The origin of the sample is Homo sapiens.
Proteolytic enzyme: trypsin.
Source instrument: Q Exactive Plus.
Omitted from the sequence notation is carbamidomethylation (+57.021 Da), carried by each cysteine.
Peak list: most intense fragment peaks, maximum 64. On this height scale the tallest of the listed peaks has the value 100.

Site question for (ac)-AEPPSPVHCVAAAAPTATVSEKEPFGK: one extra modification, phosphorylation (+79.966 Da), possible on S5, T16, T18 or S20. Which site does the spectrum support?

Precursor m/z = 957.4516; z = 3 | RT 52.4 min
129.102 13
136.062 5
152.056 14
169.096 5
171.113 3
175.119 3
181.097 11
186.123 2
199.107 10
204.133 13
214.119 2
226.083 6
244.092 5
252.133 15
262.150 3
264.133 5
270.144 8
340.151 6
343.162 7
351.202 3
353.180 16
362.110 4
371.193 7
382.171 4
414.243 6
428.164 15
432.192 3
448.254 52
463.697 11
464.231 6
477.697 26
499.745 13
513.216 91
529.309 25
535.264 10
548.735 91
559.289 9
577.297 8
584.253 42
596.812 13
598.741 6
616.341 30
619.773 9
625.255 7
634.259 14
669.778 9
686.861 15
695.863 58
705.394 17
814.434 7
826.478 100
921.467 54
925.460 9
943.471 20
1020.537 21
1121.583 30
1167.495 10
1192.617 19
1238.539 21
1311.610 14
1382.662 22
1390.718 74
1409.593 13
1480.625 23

The signal assigned to y_13^2+ at 695.863, y_13 at 1390.718 and b_14 at 1480.625 is compatible with S5 and not with T16. Fits S5, not T18: y_13^2+ at 695.863, y_10 at 1121.583 and y_13 at 1390.718. There is a fit between y_13^2+ at 695.863, y_8 at 921.467 and y_13 at 1390.718 and S5, and none between y_13^2+ at 695.863, y_8 at 921.467 and y_13 at 1390.718 and S20. The modified residue is S5: (ac)-AEPPS(ph)PVHCVAAAAPTATVSEKEPFGK.

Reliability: 0.99
Peak assignments:
- y_2, 204.133
- y_3, 351.202
- y_4, 448.254
- y_5, 577.297
- y_6, 705.394
- y_8, 921.467
- y_9, 1020.537
- y_10, 1121.583
- y_11, 1192.617
- y_11^2+, 596.812
- y_13, 1390.718
- y_13^2+, 695.863
- b_3, 340.151
- b_10^2+, 598.741
- b_11^2+, 634.259
- b_12^2+, 669.778
- b_13, 1409.593
- b_14, 1480.625
- y_1-18, 129.102
- y_2-18, 186.123
- y_5-18, 559.289
- y_13-18^2+, 686.861
- b_11-18^2+, 625.255
- b_13-98, 1311.610
- b_14-98, 1382.662
- int. AP, 169.096
- int. VA, 171.113
- int. PT-18, 181.097
- int. PT, 199.107
- int. AAA, 214.119
- int. APT-18, 252.133
- int. APT, 270.144
- int. PPS(ph), 362.110
- int. PTAT, 371.193